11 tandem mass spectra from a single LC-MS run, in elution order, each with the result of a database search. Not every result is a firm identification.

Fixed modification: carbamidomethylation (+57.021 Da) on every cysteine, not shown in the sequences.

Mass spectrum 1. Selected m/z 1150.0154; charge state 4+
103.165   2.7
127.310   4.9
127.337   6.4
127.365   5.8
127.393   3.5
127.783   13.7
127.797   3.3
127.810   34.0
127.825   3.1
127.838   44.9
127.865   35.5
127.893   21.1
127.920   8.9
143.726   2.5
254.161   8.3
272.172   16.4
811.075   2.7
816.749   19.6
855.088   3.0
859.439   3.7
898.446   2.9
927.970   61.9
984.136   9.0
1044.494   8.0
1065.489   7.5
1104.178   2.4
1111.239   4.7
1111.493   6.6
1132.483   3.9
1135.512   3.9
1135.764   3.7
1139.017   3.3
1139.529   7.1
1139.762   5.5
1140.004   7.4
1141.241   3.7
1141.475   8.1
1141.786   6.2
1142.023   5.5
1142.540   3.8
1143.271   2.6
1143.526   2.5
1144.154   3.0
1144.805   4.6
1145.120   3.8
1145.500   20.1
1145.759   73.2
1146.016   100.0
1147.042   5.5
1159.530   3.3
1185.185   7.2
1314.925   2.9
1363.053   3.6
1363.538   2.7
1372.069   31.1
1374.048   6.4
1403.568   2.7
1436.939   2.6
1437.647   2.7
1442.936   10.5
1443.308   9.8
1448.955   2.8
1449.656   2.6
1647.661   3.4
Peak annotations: 272.172 y2 +PR, 1142.540 y9, 859.439 y14^2+, 927.970 y15^2+ +H, 816.749 y20^3+, 855.088 y21^3+ +D, 984.136 y24^3+ +EEE, 1065.489 y26^3+ +ED, 1185.185 y29^3+ +DED, 254.161 b2 +RP, 1044.494 b9, 1159.530 b10 +D, 1647.661 b14, 1372.069 b23^2+, 1363.053 b23-H2O^2+, 1363.538 b23-NH3^2+, 1145.500 prec-H2O^4+, 1145.759 prec-NH3^4+, 1146.016 prec-NH3^4+ isotope
Peptide call: RPSHGKHEDDEDEDEEEDQPRPDHPPQRPSRP[Oxidation]EQQEPR
Match confidence: very low, 10%
Close rivals: RPSHGKHEDDEDEDEEEDQPRPDHPPQRP[Oxidation]SRPEQQEPR [very low, 10%]; RPSHGKHEDDEDEDEEEDQPRPDHP[Oxidation]PQRPSRPEQQEPR [very low, 10%]; RPSHGKHEDDEDEDEEEDQPRPDHPP[Oxidation]QRPSRPEQQEPR [very low, 10%]
Too few site-determining ions to place the modification firmly.

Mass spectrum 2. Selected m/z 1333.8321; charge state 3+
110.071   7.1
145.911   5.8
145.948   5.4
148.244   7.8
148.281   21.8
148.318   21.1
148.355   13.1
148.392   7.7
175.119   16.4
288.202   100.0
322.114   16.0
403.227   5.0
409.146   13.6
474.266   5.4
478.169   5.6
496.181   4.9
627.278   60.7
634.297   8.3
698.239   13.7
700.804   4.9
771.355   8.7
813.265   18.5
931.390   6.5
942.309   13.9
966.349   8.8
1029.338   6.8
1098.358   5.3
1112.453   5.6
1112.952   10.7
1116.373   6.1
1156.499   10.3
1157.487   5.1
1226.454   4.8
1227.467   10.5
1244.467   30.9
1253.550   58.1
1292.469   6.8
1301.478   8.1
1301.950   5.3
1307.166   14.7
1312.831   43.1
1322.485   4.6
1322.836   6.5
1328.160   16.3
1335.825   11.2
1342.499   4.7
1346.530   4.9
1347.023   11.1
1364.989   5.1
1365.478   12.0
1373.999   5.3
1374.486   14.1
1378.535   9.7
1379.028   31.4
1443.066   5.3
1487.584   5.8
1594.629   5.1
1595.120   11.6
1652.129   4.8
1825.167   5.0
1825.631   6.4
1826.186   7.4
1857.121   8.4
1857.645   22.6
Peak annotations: 175.119 y1 +R, 288.202 y2 +I, 403.227 y3 +D, 474.266 y4 +A, 634.297 y5 +C, 771.355 y6 +H, 931.390 y7 +C, 1156.499 y9 +PQ, 1253.550 y10 +P, 627.278 y10^2+, 700.804 y11^2+ +M[Oxidation], 1112.453 y18^2+, 1378.535 y22^2+, 322.114 b3 +S[Dehydrated]DH, 409.146 b4 +S, 496.181 b5 +S, 698.239 b7 +SD, 813.265 b8 +D, 942.309 b9 +E, 1029.338 b10 +S, 1116.373 b11 +S, 1244.467 b12 +K, 478.169 b5-H2O, 1098.358 b11-H2O, 1226.454 b12-H2O, 1365.478 b24-NH3^2+, 1328.160 prec-NH3^3+, 110.071 imm H, 1112.952 y18^2+ isotope
Peptide call: S[Dehydrated]DHSSSDDESSKPCCDLCMCTASM[Oxidation]PPQCHCADIR
Match confidence: very low, 35%
Close rivals: S[Dehydrated]DHSSSDDESSKPCCDLCM[Oxidation]CTASMPPQCHCADIR [very low, 30%]; SD[Dehydrated]HSSSDDESSKPCCDLCMCTASM[Oxidation]PPQCHCADIR [very low, 15%]; SDHS[Dehydrated]SSDDESSKPCCDLCMCTASM[Oxidation]PPQCHCADIR [very low, 5%]
Too few site-determining ions to place the modification firmly.

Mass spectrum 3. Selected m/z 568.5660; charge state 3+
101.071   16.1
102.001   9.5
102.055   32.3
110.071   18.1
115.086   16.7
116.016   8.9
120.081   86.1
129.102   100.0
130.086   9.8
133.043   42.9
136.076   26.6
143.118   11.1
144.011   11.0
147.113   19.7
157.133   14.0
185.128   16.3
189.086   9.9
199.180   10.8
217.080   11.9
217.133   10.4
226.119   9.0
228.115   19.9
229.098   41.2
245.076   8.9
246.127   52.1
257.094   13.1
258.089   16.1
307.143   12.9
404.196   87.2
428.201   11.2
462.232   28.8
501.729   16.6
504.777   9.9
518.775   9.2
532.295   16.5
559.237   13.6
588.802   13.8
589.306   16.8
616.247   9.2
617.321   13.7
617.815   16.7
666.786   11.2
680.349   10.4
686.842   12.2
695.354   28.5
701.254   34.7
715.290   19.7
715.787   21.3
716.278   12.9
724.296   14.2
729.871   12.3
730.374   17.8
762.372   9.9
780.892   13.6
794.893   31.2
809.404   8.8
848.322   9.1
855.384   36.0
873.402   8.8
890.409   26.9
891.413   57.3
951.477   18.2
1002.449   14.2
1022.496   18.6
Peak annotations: none
Peptide call: unassigned

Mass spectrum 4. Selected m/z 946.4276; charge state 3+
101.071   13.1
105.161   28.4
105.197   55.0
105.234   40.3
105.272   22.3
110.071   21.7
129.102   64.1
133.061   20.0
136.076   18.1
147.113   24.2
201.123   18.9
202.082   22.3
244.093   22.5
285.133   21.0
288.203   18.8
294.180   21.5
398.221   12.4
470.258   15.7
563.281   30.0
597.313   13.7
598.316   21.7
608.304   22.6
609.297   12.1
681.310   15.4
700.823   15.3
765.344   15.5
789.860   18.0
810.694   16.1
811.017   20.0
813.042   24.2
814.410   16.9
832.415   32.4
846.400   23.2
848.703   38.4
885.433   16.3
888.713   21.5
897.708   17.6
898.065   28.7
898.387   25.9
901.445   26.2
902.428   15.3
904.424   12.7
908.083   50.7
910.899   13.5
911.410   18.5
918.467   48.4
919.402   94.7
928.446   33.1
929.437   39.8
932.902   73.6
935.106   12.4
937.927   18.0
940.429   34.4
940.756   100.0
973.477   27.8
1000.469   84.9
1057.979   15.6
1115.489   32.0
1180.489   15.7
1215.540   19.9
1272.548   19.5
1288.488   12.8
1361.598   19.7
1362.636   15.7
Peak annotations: 147.113 y1 +K, 294.180 y2 +F, 608.304 y5 +EAN, 973.477 y8 +LHD, 919.402 y15^2+, 908.083 y23^3+, 885.433 b8, 1000.469 b9 +N[Deamidated], 700.823 b12^2+ +ERD, 765.344 b13^2+ +E, 932.902 b16^2+ +GYD, 1057.979 b18^2+ +LH, 1115.489 b19^2+ +D, 1272.548 b22^2+ +EAN, 129.102 y1-H2O, 910.899 y15-NH3^2+, 201.123 a2, 940.429 prec-H2O^3+, 940.756 prec-NH3^3+, 110.071 imm H, 136.076 imm Y
Peptide call: DIGDINRTN[Deamidated]ERDEGYDLHDEANFK
Match confidence: fairly high, 90%
Mods: deamidation on N9 | Molecular formula: C118H177N35O47 | Calculated monoisotopic mass: 2836.2536 Da | Cleavages seen: 10 of 23

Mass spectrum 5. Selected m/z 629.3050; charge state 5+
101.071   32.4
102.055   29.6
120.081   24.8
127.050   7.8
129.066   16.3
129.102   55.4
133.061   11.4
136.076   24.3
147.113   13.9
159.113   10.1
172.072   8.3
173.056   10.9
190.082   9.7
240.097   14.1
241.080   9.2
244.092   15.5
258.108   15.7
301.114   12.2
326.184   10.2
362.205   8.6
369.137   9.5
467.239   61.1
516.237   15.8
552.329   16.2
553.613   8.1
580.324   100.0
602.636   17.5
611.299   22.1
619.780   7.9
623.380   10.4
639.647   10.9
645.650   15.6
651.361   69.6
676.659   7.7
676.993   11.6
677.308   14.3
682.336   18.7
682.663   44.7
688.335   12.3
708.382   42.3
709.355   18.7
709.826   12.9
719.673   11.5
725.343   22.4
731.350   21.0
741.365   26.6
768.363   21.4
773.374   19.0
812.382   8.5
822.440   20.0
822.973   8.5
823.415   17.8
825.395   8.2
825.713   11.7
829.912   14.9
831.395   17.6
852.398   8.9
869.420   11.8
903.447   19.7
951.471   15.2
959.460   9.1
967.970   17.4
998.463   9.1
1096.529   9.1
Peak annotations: 147.113 y1 +K, 362.205 y3 +SQ, 741.365 y7, 869.420 y8 +Q, 998.463 y9 +E, 773.374 y13^2+, 829.912 y14^2+ +L, 553.613 y14^3+, 903.447 y15^2+ +F, 602.636 y15^3+, 967.970 y16^2+ +E, 645.650 y16^3+, 688.335 y17^3+ +Q, 1096.529 y18^2+ +E, 731.350 y18^3+, 812.382 y20^3+ +N[Deamidated]Q, 467.239 b3 +RFY, 580.324 b4 +L, 651.361 b5 +A, 326.184 b5^2+, 708.382 b6 +G, 823.415 b7 +N[Deamidated], 951.471 b8 +Q, 129.102 y1-H2O, 852.398 y8-NH3, 959.460 y16-NH3^2+, 552.329 a4, 129.066 internal AG, 173.056 internal GN[Deamidated], 240.097 internal QE-H2O, 244.092 internal N[Deamidated]Q, 258.108 internal QE, 301.114 internal GN[Deamidated]Q, 101.071 imm Q, 102.055 imm E, 120.081 imm F, 136.076 imm Y
Peptide call: RFYLAGN[Deamidated]QEQEFLKYQQEQGGHQSQK
Match confidence: fairly high, 95%
Mods: deamidation on N7 | Molecular formula: C138H204N40O45 | Calculated monoisotopic mass: 3141.4904 Da | Cleavages seen: 16 of 25

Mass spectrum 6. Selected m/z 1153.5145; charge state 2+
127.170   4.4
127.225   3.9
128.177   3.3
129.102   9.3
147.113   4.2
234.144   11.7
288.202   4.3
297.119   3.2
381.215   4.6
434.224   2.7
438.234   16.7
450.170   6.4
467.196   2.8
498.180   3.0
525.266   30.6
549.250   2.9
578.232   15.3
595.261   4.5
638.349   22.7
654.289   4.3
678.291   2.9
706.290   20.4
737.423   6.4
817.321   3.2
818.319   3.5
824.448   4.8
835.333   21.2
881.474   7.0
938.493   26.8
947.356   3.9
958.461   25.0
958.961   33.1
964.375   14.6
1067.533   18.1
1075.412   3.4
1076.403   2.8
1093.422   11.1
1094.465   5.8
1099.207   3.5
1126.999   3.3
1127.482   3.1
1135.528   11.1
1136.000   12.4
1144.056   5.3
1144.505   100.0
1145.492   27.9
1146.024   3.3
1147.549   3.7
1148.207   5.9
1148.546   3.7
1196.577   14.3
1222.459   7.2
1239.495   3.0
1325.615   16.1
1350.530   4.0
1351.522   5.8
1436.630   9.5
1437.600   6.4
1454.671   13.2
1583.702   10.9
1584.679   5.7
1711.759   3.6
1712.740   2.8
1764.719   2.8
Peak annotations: 147.113 y1 +K, 234.144 y2 +S, 381.215 y3 +F, 438.234 y4 +G, 525.266 y5 +S, 638.349 y6 +L, 737.423 y7 +V, 824.448 y8 +S, 881.474 y9 +G, 938.493 y10 +G, 1067.533 y11 +E, 1196.577 y12 +E, 1325.615 y13 +E, 1454.671 y14 +E, 1583.702 y15 +E, 1711.759 y16 +Q, 467.196 b4, 595.261 b5 +Q, 1239.495 b10, 129.102 y1-H2O, 297.119 b3-NH3, 450.170 b4-NH3, 578.232 b5-NH3, 706.290 b6-NH3, 835.333 b7-NH3, 964.375 b8-NH3, 1093.422 b9-NH3, 1222.459 b10-NH3, 1350.530 b11-H2O, 1764.719 b16-NH3, 1144.505 prec-H2O^2+, 1351.522 b11-H2O isotope
Peptide call: QGQH[Oxidation]QQEEEEEGGSVLSGFSK
Match confidence: medium, 75%

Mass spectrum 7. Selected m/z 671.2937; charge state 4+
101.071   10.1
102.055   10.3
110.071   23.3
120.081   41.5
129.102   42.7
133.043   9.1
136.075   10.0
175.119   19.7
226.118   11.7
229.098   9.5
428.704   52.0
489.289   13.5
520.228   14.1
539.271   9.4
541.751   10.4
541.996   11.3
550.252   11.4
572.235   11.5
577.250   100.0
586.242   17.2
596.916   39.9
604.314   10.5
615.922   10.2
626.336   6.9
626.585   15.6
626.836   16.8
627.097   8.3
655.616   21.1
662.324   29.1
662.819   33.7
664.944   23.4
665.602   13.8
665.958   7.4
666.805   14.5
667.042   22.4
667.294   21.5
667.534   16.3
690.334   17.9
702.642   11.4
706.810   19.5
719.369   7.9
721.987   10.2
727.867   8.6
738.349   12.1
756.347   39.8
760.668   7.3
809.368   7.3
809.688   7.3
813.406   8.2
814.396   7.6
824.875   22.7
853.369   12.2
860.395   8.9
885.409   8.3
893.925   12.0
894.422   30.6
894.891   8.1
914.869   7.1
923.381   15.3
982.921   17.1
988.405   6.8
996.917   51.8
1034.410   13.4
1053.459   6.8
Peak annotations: none
Peptide call: not identified

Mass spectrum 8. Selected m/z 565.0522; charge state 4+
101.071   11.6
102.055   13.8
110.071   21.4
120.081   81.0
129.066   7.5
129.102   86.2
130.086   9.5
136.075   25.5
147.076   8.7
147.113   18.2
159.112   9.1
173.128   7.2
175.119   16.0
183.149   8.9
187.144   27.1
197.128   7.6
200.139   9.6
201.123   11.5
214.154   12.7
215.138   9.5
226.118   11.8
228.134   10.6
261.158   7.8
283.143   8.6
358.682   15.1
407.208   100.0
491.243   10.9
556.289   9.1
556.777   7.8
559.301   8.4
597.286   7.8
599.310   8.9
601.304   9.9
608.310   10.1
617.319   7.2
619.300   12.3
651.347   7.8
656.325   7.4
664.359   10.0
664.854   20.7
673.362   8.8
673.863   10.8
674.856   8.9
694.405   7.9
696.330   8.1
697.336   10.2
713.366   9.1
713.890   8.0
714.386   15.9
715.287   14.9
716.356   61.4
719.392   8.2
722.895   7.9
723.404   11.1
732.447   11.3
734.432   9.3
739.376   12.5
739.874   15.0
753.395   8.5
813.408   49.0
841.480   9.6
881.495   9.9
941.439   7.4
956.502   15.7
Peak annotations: 147.113 y1 +K, 491.243 y4 +ESQ, 619.300 y5 +Q, 716.356 y6 +P, 358.682 y6^2+, 813.408 y7 +P, 407.208 y7^2+, 599.310 b5, 713.366 b6 +N, 673.362 b11^2+, 722.895 b12^2+ +V, 129.102 y1-H2O, 130.086 y1-NH3, 601.304 y5-H2O, 696.330 b6-NH3, 608.310 b10-NH3^2+, 664.359 b11-H2O^2+, 664.854 b11-NH3^2+, 713.890 b12-H2O^2+, 714.386 b12-NH3^2+, 101.071 a1, 214.154 a2, 197.128 internal VP, 226.118 internal PQ, 261.158 internal FL, 732.447 internal PFKFLV, 102.055 imm E, 120.081 imm F, 673.863 b11^2+ isotope
Peptide call: QIKN[Deamidated]NNPFKFLVPPQESQK
Match confidence: very low, 35%
Close rivals: QIKNN[Deamidated]NPFKFLVPPQESQK [very low, 35%]; Q[Deamidated]IKNNNPFKFLVPPQESQK [very low, 10%]; QIKNNN[Deamidated]PFKFLVPPQESQK [very low, 5%]
Too few site-determining ions to place the modification firmly.

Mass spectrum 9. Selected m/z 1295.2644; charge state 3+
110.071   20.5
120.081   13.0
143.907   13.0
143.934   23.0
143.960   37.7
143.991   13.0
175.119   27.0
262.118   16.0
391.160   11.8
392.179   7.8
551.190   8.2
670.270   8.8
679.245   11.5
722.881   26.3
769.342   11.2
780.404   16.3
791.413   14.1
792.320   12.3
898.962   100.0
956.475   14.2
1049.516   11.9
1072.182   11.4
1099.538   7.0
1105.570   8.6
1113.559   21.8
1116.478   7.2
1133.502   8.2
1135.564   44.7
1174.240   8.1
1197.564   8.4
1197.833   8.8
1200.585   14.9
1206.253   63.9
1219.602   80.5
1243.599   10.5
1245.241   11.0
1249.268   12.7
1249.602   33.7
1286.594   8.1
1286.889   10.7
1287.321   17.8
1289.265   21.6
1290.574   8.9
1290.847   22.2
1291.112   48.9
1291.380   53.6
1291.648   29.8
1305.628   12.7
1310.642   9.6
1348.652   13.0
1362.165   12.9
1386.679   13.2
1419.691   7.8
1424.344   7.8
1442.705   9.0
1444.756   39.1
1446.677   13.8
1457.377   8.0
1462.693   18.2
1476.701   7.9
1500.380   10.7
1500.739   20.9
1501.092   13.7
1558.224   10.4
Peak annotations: 175.119 y1 +R, 780.404 y6, 898.962 y16^2+, 956.475 y17^2+ +N[Deamidated], 1049.516 y19^2+ +GE, 1113.559 y20^2+ +K, 1219.602 y22^2+ +PD, 1305.628 y24^2+ +GD, 1362.165 y25^2+ +L, 1419.691 y26^2+ +D, 1476.701 y27^2+ +N, 1558.224 y28^2+ +Y, 392.179 b3 +IYD, 670.270 b5 +YD, 769.342 b6 +V, 1289.265 prec-H2O^3+, 110.071 imm H, 120.081 imm F
Peptide call: IYDYDVYNDLGDPDKGEN[Deamidated]HARPVLGGNDTFPYPR
Match confidence: fairly high, 85%
Mods: deamidation on N18 | Molecular formula: C173H247N45O58 | Calculated monoisotopic mass: 3882.7762 Da | Cleavages seen: 14 of 33

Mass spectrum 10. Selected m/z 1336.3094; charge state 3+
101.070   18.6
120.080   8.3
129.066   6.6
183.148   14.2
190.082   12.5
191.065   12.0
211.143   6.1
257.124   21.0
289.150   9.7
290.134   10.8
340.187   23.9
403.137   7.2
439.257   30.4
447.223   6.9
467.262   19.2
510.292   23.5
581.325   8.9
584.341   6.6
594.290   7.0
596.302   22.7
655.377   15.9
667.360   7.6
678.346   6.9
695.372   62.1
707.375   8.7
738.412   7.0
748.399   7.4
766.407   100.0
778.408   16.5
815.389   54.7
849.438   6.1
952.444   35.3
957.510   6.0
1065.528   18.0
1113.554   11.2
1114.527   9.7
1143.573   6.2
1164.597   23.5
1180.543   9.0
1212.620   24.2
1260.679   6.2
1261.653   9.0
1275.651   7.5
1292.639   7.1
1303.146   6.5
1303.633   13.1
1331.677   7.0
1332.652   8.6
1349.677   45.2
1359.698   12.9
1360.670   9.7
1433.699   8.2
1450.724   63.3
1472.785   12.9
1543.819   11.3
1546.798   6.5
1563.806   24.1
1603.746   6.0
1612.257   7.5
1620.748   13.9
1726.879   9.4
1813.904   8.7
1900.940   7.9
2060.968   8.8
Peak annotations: 191.065 y2 +N[Deamidated]G, 290.134 y3 +V, 815.389 y9, 952.444 y10 +H, 1065.528 y11 +L, 1164.597 y12 +V, 1349.677 y14 +GQ, 1450.724 y15 +T, 1563.806 y16 +I, 1726.879 y17 +Y, 1813.904 y18 +S, 1900.940 y19 +S, 2060.968 y20 +C, 1620.748 y30^2+, 129.066 b2 +AG, 257.124 b3 +Q, 467.262 b5 +PI, 596.302 b6 +E, 695.372 b7 +V, 766.407 b8 +A, 1113.554 b11 +PSY, 1212.620 b12 +V, 1359.698 b13 +F, 1472.785 b14 +L, 1543.819 b15 +A, 1331.677 y14-H2O, 1332.652 y14-NH3, 1433.699 y15-NH3, 1546.798 y16-NH3, 1612.257 y30-NH3^2+, 678.346 b7-NH3, 748.399 b8-H2O, 101.070 a2, 738.412 a8, 183.148 internal PI-CO, 211.143 internal PI, 340.187 internal PIE, 403.137 internal CNQ, 439.257 internal PIEV, 447.223 internal PSYV, 510.292 internal PIEVA, 594.290 internal PSYVF, 707.375 internal PSYVFL, 120.080 imm F
Peptide call: AGQPIEVAPSYVFLACNQCSSYITGQVLHPNGGTVVN[Deamidated]G with an M+1 precursor
Match confidence: fairly high, 90%
Mods: deamidation on N37 | Molecular formula: C175H269N47O57S2 | Calculated monoisotopic mass: 4004.9037 Da | Cleavages seen: 24 of 37

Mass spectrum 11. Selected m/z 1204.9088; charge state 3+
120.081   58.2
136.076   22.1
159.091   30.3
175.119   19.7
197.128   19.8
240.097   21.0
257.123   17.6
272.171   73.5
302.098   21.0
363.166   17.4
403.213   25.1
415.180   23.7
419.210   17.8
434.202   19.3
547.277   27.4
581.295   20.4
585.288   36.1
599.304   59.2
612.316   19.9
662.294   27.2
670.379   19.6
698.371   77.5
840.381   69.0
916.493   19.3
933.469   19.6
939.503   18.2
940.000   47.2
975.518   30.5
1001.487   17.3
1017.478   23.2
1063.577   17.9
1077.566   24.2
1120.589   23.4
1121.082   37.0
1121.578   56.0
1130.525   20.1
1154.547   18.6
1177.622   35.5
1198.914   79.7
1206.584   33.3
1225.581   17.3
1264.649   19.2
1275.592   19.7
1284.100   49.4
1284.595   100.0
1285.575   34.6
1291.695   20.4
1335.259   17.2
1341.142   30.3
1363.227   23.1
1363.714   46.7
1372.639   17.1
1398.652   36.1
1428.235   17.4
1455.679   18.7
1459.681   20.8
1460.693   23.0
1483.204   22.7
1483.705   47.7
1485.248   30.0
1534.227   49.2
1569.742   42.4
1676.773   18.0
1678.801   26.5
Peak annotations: 175.119 y1 +R, 1264.649 y11, 940.000 y16^2+, 975.518 y17^2+ +A, 1077.566 y19^2+ +GF, 1121.082 y20^2+ +S, 1177.622 y21^2+ +L, 1291.695 y23^2+ +N[Deamidated]I, 1363.714 y25^2+ +GS, 1428.235 y26^2+ +E, 1485.248 y27^2+ +N, 1678.801 y30^2+ +EEE, 257.123 b2 +QQ, 240.097 b2-NH3, 1198.914 prec-H2O^3+, 363.166 internal SGFA, 120.081 imm F, 1121.578 y20^2+ isotope
Peptide call: QQEEENEGSN[Deamidated]ILSGFAPEFLKEAFGVN[Deamidated]MQIVR
Match confidence: low, 60%
Close rivals: QQEEENEGSN[Deamidated]ILSGFAPEFLKEAFGVNMQ[Deamidated]IVR [very low, 25%]
Too few site-determining ions to place the modification firmly.

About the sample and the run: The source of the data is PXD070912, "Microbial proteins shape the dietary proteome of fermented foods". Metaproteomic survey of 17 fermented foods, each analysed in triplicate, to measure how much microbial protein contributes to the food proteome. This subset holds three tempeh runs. For digestion, trypsin was used. The peptide ions were fragmented by HCD; the mass spectrometer was Orbitrap Exploris 480.